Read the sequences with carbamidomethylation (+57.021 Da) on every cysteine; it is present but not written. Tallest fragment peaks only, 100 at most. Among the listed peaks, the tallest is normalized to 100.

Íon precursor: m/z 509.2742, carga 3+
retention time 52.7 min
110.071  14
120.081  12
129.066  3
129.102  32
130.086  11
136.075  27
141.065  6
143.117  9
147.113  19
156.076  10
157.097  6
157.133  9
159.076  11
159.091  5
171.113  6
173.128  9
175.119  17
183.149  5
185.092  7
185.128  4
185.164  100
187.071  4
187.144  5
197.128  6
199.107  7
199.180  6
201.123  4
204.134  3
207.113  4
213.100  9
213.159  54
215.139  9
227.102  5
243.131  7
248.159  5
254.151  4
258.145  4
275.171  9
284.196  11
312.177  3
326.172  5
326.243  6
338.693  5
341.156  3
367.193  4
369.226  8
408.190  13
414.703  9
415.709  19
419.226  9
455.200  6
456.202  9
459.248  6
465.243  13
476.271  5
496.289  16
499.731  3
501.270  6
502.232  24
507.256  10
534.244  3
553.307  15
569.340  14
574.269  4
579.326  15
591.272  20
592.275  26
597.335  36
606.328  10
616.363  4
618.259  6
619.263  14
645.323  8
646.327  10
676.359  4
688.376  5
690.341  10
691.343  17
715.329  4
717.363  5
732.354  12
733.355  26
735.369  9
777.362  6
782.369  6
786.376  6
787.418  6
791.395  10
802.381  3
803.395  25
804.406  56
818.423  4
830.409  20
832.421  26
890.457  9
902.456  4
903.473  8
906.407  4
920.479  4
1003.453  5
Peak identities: [(147.11, "y1 +K"), (248.16, "y2 +T"), (408.19, "y3 +C"), (507.26, "y4 +V"), (606.33, "y5 +V"), (735.37, "y6 +E"), (832.42, "y7 +P"), (465.24, "y8^2 +P"), (496.29, "b4"), (597.34, "b5 +T"), (920.48, "b8 +PPE"), (690.34, "b12^2"), (129.10, "y1-H2O"), (130.09, "y1-NH3"), (717.36, "y6-H2O"), (676.36, "y12-H2O^2"), (175.12, "b3-H2O^2"), (579.33, "b5-H2O"), (338.69, "b6-H2O^2"), (902.46, "b8-H2O"), (501.27, "b9-H2O^2"), (569.34, "a5"), (326.17, "internal PEV")]
Peptide candidates:
1. RPLETPPEVVCTK | 0.99
PTMs: only the fixed ones | Molecular formula: C66H112N18O21S | Calculated monoisotopic mass: 1524.7970 Da | Precursor mass error: +2.5 ppm | Intensity explained: 25% | Bonds covered: 9 of 12 | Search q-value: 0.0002 | Protein match: RNA-binding protein Nova-2 (Nova2, A0A1W2P872) | Measured neutral mass: 1524.801 Da

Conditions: The origin of the sample is Mus musculus. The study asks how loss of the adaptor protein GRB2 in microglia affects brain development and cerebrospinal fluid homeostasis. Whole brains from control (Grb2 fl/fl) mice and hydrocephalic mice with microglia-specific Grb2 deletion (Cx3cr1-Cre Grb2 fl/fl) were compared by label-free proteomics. Whole brain lysed in RIPA, reduced, alkylated, chloroform/methanol precipitated, LysC/trypsin digested, C18 desalted; nanoLC (nanoACQUITY C18, 180 min gradient) on Q Exactive Plus, data-dependent top-20 HCD, label-free quantification. Sample conditions: material: whole brain; genotype: microglia-specific Grb2 knockout (Cx3cr1-Cre Grb2 fl/fl); health: hydrocephalus. The digesting enzyme was trypsin. The mass spectrometer used was Q Exactive Plus, with HCD as the fragmentation method.